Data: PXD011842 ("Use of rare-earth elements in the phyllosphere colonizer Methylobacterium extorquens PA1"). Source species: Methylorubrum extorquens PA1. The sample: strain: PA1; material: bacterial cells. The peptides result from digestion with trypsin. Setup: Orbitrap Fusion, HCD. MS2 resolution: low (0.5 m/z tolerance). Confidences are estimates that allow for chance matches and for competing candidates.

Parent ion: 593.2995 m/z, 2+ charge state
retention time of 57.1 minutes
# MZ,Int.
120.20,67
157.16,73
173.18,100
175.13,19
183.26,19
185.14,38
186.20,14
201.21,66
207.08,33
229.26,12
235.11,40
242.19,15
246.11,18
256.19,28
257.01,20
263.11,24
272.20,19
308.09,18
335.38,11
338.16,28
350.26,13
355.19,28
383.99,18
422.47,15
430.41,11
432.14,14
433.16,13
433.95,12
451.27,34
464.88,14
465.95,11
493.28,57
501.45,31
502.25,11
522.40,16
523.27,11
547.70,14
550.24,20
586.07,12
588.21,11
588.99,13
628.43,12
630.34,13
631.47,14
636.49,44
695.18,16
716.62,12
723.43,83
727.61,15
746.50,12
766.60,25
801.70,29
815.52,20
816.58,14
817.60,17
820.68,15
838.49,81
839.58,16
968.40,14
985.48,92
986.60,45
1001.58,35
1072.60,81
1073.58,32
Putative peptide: ISFDSNALYR
Confidence in the match: near certain, 99%
Molecular formula: C53H80N14O17 | Cleavages seen: 9 of 9 | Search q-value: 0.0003
Labelled peaks:
* 120.20 = F immonium
* 157.16 = y1-H2O
* 173.18 = a2
* 175.13 = y1
* 183.26 = b2-H2O
* 201.21 = b2
* 338.16 = y2
* 451.27 = y3
* 493.28 = y8(2+)
* 522.40 = y4
* 550.24 = b5
* 636.49 = y5
* 723.43 = y6
* 838.49 = y7
* 839.58 = y7 isotope
* 985.48 = y8
* 986.60 = y8 isotope
* 1072.60 = y9
* 1073.58 = y9 isotope